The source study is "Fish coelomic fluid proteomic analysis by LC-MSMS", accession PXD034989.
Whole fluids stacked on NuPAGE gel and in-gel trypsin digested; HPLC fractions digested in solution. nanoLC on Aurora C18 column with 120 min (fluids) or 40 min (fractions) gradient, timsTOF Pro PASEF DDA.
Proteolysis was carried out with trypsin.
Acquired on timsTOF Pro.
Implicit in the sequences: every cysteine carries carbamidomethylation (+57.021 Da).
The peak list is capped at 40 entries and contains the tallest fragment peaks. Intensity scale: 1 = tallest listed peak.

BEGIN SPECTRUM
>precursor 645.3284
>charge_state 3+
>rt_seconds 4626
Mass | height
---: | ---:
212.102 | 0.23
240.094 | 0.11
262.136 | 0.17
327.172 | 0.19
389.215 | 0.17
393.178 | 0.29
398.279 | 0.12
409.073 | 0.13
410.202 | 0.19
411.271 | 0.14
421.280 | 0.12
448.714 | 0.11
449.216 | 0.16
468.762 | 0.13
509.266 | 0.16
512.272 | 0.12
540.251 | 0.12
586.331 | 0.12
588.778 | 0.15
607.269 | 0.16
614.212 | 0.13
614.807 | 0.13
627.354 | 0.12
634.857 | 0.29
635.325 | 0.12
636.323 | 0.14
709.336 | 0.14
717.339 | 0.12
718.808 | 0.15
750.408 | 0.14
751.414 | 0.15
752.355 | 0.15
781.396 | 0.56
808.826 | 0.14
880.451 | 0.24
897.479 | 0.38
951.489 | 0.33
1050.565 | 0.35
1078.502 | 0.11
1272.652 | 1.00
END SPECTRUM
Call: EPRMIQEVAVQLFMDK (prob. 0.90)
Monoisotopic mass: 1932.9801 Da
Precursor error: -8.7 ppm
Backbone bonds with an ion: 8 of 15
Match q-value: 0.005
Observed mass: 1932.963 Da
Matched peaks: y6 (781.396); y9 (1050.565); y8 (951.489); y3 (393.178); y7 (880.451); y5^2 (327.172); y2 (262.136); int. QLF (389.215); y5-H2O (635.325); y4 (540.251)